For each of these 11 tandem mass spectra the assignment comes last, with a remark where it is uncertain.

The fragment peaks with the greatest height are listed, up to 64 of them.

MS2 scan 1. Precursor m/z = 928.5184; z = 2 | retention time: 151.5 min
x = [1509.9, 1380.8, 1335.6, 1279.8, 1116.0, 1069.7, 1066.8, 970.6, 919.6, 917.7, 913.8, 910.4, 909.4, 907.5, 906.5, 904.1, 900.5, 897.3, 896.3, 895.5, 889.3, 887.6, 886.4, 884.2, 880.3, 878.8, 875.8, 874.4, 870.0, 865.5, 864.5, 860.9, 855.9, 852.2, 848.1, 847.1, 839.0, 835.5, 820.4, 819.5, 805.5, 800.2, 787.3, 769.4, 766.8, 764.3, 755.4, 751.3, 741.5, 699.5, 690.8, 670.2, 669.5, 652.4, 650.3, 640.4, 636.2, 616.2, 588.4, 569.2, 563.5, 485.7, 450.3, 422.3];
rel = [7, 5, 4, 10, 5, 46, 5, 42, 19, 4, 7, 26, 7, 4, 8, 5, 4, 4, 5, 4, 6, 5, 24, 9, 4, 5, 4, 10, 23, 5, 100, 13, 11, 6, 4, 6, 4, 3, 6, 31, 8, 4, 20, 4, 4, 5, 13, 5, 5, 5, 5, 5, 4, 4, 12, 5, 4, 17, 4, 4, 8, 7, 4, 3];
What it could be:
1. (tmt)-VALRGEDVPLTEQTV (confidence 99%)
Explained peaks: y7 = 787.3, y8 = 886.4, b4 = 669.5, b7 = 970.6, b8 = 1069.7, b10 = 1279.8, b11 = 1380.8, b13²⁺ = 819.5, b14²⁺ = 870.0, y7-H2O = 769.4, b4-NH3 = 652.4, b12²⁺ or y14-H2O²⁺ = 755.4, parent-H2O²⁺ = 919.6, y8 13C = 887.6

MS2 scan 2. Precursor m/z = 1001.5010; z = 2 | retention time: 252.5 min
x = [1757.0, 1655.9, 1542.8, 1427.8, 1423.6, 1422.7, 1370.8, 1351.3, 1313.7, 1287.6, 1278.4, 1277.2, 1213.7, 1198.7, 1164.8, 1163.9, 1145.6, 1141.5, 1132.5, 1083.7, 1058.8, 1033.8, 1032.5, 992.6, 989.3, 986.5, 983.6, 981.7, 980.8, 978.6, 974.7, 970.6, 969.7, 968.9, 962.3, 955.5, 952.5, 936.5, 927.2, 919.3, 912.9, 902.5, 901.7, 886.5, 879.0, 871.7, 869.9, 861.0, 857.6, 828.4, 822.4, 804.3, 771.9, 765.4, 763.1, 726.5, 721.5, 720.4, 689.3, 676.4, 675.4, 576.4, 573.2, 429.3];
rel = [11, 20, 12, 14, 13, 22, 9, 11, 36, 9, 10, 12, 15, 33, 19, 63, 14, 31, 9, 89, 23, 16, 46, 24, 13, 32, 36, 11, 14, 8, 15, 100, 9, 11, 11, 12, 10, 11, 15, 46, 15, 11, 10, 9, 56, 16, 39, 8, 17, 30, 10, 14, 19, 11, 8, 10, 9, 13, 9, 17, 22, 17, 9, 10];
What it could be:
1. (tmt)-DGPLNMILDDGGDLTNL (confidence 99%)
Explained peaks: y7 = 689.3, y8 = 804.3, y9 = 919.3, y10 = 1032.5, y11 = 1145.6, b5 = 726.5, b6 = 857.6, b7 = 970.6, b8 = 1083.7, b9 = 1198.7, b10 = 1313.7, b11 = 1370.8, b12 = 1427.8, b13 = 1542.8, b14 = 1655.9, b15 = 1757.0, y9-NH3 = 902.5, b7-H2O = 952.5, parent-H2O²⁺ = 992.6

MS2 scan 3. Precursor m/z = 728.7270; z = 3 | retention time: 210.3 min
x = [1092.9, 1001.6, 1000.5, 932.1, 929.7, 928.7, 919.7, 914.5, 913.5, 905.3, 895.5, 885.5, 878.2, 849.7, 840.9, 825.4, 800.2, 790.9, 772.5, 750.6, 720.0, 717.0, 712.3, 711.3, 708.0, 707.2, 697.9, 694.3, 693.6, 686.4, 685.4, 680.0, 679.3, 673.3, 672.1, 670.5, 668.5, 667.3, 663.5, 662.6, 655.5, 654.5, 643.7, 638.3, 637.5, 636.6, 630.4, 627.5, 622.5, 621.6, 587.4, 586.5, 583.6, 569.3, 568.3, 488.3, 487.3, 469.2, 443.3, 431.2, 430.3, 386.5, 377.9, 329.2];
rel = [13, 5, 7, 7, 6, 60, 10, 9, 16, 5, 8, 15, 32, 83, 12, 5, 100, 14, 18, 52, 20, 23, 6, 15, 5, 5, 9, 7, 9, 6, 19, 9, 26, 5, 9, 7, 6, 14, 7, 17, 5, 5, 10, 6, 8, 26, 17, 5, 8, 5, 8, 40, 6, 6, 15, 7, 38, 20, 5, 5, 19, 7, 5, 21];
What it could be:
1. (tmt)-DQLSVLDN(deam)GVDIVVGTPGR (confidence 95%)
Explained peaks: y3 = 329.2, y4 = 430.3, y5 = 487.3, y7 = 685.4, y9 = 913.5, b5 = 772.5, b6 = 885.5, b7 = 1000.5, b10²⁺ = 636.6, b12²⁺ = 750.6, b14²⁺ = 849.7, b15²⁺ = 878.2, b16²⁺ = 928.7, y5-H2O = 469.2, y7-H2O = 667.3, y9-H2O = 895.5, y14-H2O²⁺ = 697.9, b16-H2O²⁺ = 919.7, y6-H2O or b3-H2O = 568.3, y6 or b3 = 586.5, y16²⁺ or b13²⁺ = 800.2, y4 13C = 431.2, y5 13C = 488.3, y7-H2O 13C = 668.5, y7 13C = 686.4, y9 13C = 914.5, b7 13C = 1001.6

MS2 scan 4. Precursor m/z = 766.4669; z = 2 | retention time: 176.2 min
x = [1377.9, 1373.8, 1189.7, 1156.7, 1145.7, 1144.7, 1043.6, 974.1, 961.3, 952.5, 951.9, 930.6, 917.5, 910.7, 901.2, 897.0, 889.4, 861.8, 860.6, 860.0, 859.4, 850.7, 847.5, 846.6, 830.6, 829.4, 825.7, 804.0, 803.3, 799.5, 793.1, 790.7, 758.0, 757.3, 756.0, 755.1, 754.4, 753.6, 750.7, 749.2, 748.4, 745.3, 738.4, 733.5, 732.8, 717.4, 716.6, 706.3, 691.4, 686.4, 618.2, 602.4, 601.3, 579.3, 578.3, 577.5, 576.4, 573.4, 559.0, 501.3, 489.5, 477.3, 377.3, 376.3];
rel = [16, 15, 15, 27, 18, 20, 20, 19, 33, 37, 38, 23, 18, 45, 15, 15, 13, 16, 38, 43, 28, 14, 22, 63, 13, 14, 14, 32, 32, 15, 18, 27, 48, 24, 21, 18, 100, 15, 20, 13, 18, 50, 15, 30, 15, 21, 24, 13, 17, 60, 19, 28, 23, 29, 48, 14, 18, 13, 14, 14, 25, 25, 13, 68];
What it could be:
1. (tmt)-LNNDIMLIK(tmt) (confidence 99%)
Explained peaks: y1 = 376.3, y2 = 489.5, y3 = 602.4, y4 = 733.5, y5 = 846.6, y8 = 1189.7, b4 = 686.4, b5 = 799.5, b6 = 930.6, b7 = 1043.6, b8 = 1156.7, y1 13C = 377.3, y5 13C = 847.5

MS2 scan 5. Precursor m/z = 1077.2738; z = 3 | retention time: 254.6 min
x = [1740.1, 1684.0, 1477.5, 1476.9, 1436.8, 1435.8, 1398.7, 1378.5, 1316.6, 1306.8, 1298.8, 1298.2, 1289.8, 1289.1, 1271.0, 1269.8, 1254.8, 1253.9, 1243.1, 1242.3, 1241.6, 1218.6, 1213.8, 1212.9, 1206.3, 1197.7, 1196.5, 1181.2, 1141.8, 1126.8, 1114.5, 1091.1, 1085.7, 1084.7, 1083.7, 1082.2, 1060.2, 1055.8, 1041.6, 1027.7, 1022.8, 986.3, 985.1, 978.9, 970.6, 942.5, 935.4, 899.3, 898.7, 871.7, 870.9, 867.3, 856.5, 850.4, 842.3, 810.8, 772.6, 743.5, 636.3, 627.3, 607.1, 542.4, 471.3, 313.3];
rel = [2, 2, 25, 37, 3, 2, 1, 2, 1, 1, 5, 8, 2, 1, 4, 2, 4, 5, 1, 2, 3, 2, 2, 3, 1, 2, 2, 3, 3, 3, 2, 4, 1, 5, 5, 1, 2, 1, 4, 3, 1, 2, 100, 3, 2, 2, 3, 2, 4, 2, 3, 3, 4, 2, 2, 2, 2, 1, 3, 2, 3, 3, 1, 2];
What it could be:
1. (tmt)-AITDIINIGIGGSDLGPLMVTEALK(tmt)PY (confidence 90%)
Explained peaks: y3 = 636.3, b6 = 856.5, b8 = 1083.7, b10 = 1253.9, b15²⁺ = 842.3, b13-H2O = 1436.8, b8 13C = 1084.7, b10 13C = 1254.8

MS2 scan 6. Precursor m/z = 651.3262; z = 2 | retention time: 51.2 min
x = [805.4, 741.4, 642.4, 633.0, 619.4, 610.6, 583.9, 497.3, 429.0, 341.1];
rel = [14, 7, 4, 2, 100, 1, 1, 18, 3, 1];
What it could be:
1. (tmt)-GQM(ox)NEPPGAR (confidence 55%)
Explained peaks: y5 = 497.3, b5 = 805.4, parent-H2O²⁺ = 642.4

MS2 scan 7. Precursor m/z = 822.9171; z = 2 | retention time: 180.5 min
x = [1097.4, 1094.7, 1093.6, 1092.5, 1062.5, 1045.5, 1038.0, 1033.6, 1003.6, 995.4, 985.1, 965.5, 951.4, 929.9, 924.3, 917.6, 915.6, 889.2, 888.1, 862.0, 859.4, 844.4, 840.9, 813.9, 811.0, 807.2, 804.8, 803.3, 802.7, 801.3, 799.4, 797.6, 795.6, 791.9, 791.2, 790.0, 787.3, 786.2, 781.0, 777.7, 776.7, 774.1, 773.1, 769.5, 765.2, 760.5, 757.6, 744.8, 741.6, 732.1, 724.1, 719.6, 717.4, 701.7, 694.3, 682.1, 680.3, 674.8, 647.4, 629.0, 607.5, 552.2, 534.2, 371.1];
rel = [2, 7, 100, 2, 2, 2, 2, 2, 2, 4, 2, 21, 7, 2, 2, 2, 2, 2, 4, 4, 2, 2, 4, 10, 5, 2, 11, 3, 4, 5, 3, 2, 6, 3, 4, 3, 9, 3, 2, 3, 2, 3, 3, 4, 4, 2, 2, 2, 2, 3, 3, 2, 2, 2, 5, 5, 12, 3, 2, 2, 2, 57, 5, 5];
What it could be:
1. (tmt)-SYTITGLQPGTDY (confidence 55%)
Explained peaks: y5 = 552.2, y6 = 680.3, y9 = 951.4, b7 = 965.5, b8 = 1093.6, y5-H2O = 534.2, parent-H2O²⁺ = 813.9, b8 13C = 1094.7

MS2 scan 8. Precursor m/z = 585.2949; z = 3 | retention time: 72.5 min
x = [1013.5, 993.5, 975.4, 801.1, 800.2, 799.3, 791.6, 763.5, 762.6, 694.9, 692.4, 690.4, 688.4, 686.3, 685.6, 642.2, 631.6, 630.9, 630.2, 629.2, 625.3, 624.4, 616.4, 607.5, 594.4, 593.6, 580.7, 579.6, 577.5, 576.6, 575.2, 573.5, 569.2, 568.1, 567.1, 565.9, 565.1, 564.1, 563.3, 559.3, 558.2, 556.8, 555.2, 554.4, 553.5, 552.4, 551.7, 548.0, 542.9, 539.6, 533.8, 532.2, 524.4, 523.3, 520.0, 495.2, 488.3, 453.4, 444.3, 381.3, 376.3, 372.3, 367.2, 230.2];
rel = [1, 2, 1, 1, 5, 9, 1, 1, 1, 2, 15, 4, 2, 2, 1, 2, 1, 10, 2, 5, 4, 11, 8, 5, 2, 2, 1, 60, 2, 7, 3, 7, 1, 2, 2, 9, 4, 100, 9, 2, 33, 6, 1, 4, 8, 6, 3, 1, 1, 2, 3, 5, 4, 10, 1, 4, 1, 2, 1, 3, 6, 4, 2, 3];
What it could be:
1. (tmt)-HM(ox)N(deam)GYGSHTFK(tmt) (confidence 99%)
Explained peaks: y1 = 376.3, y2 = 523.3, y3 = 624.4, y4²⁺ = 381.3, y6²⁺ = 453.4, y8²⁺ = 563.3, b1 = 367.2, b3 = 629.2, b8²⁺ = 565.9, b9²⁺ = 616.4, parent-H2O³⁺ = 579.6, y2 13C = 524.4, y3 13C = 625.3, b3 13C = 630.2

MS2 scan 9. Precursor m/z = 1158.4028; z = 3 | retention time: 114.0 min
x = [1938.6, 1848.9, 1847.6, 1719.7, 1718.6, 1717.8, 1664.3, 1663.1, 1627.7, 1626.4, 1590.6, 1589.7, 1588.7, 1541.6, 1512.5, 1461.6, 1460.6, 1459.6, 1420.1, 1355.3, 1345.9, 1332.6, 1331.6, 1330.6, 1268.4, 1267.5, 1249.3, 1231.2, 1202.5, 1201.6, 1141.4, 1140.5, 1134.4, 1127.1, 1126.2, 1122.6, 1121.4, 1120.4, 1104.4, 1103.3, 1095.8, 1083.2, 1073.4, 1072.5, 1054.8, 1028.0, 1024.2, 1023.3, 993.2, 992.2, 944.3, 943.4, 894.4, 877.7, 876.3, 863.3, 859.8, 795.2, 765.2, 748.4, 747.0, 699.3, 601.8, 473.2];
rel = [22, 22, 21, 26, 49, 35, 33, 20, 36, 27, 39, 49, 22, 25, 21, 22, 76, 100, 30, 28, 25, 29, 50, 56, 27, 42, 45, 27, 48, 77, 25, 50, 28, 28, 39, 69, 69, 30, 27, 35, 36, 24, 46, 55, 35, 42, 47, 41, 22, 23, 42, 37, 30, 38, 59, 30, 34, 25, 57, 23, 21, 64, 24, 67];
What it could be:
1. (tmt)-NEPEDEEEEEEEEDDEDEEEEDEDEE at M+1 (confidence 70%)
2. (tmt)-N(deam)EPEDEEEEEEEEDDEDEEEEDEDEE (confidence 30%)
Explained peaks for the first candidate: y6 = 765.2, y7 = 894.4, y8 = 1023.3, y10 = 1267.5, y13 = 1626.4, b2 = 473.2, b4 = 699.3, b6 = 943.4, b7 = 1072.5, b8 = 1201.6, b9 = 1330.6, b10 = 1459.6, b11 = 1588.7, b12 = 1717.8, b16²⁺ = 1103.3, b25²⁺ = 1663.1, y9-H2O = 1134.4, b24-H2O²⁺ = 1589.7, b7 13C = 1073.4, b8 13C = 1202.5, y10 13C = 1268.4, b9 13C = 1331.6, b10 13C = 1460.6

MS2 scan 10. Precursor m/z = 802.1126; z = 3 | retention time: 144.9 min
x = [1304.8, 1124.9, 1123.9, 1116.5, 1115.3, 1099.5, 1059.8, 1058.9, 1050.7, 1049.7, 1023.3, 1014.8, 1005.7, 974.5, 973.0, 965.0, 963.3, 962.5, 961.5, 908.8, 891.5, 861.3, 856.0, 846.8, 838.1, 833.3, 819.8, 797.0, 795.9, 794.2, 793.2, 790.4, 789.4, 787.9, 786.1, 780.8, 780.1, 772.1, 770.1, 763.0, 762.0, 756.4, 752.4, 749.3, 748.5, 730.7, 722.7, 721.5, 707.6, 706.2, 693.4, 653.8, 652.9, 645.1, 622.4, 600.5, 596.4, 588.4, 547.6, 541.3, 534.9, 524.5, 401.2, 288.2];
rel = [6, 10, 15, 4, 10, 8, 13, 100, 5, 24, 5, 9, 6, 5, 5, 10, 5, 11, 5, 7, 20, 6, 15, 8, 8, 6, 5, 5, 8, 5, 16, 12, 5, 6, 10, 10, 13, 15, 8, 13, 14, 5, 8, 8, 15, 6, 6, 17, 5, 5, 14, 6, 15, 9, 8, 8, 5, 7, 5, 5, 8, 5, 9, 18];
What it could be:
1. (tmt)-K(tmt)VDFVSGLHTLC(cam)GAGDIR at M+1 (confidence 99%)
Explained peaks: y2 = 288.2, y6 = 588.4, y7 = 748.5, y8 = 861.3, y9 = 962.5, y10 = 1099.5, b3²⁺ = 401.2, b5²⁺ = 524.5, b7²⁺ = 596.4, b8 = 1304.8, b8²⁺ = 652.9, b9²⁺ = 721.5, b10²⁺ = 772.1, b16²⁺ = 1058.9, b17²⁺ = 1115.3, b16-H2O²⁺ = 1049.7, parent-H2O³⁺ = 795.9, y7 13C = 749.3, y9 13C = 963.3

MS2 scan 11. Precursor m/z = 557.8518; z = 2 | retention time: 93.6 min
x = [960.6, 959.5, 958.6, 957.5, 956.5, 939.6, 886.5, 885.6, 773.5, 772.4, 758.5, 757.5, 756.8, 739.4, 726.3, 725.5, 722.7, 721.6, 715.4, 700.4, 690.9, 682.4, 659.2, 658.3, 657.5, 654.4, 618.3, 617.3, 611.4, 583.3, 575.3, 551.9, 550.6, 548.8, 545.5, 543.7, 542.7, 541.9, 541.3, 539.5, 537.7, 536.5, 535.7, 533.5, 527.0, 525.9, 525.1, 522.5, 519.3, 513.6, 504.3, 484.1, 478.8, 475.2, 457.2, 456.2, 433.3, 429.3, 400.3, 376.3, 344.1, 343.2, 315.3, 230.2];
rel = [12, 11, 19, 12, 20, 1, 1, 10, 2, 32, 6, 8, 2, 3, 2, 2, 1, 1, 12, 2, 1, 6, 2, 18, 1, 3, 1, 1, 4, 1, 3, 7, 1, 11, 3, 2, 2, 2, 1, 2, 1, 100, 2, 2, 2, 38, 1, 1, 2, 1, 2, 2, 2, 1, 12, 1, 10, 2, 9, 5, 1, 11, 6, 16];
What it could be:
1. (tmt)-LGGPGAGK(tmt) (confidence 98%)
Explained peaks: y1 = 376.3, y2 = 433.3, y3 = 504.3, y5 = 658.3, y6 = 715.4, y7 = 772.4, b1 = 343.2, b2 = 400.3, b3 = 457.2, b5 = 611.4, b6 = 682.4, b7 = 739.4, a1 = 315.3, a3 = 429.3, a6 = 654.4, parent-H2O²⁺ = 548.8, y5 13C = 659.2, y7 13C = 773.5

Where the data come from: The origin of the sample is Rattus norvegicus. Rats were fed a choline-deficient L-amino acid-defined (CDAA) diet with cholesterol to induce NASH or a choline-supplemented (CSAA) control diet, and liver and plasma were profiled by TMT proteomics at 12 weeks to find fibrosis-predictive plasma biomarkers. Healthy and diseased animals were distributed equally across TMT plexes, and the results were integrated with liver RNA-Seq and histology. Sample details: strain: Han Wistar (RjHan:WI); time: 12 weeks on diet; diet: CDAA and CSAA animals mixed in one TMT plex. Enzymatic digestion was performed using trypsin. Fragmentation was carried out by CID, with Orbitrap Fusion Lumos as the instrument. Expect fragment mass errors of up to 0.5 m/z.